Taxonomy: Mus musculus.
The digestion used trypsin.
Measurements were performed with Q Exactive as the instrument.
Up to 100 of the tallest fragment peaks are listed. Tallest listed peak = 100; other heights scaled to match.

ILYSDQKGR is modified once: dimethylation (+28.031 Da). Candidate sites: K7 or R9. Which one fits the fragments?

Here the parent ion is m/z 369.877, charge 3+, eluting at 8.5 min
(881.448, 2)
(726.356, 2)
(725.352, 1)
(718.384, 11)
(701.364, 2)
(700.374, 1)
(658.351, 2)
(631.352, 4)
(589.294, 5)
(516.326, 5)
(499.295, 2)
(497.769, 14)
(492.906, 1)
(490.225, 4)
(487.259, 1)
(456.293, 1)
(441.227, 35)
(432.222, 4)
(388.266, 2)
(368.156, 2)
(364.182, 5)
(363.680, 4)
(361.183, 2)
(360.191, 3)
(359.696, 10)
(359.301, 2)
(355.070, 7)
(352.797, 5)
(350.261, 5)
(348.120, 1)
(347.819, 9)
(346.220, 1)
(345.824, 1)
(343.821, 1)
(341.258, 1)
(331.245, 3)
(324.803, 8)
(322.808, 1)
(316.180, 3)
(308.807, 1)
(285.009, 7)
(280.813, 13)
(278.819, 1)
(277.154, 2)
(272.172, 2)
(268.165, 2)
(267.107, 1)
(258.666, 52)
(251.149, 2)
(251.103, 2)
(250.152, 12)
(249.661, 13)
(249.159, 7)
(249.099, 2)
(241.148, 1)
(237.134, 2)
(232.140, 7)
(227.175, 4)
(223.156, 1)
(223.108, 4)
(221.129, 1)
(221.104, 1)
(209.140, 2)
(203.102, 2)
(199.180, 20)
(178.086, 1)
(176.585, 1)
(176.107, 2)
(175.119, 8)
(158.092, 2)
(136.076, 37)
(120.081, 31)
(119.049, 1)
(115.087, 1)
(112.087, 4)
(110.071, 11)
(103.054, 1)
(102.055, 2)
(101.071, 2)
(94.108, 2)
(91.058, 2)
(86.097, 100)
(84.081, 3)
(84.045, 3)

Fits K7, not R9: y_1+ at 175.119 and y_2+ at 232.140. Modified at K7: ILYSDQK(+28.03)GR.

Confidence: 90%
Labelled peaks:
86.097 → immonium L/I
258.666 → y_4++
136.076 → immonium Y
441.227 → y_7++
199.180 → a_2+
497.769 → y_8++
250.152 → y_4-NH3++
718.384 → y_6+
359.696 → y_6++
175.119 → y_1+
249.159 → int. LY-CO
232.140 → y_2+
516.326 → y_4+
112.087 → immonium R-NH3
227.175 → b_2+
223.108 → int. YS-CO
631.352 → y_5+
432.222 → y_7-H2O++
84.045 → immonium Q-NH3
316.180 → y_5++
881.448 → y_7+
158.092 → y_1-NH3+
499.295 → y_4-NH3+
251.103 → int. YS
101.071 → immonium Q
701.364 → y_6-NH3+
388.266 → y_3+
277.154 → int. LY
700.374 → y_6-H2O+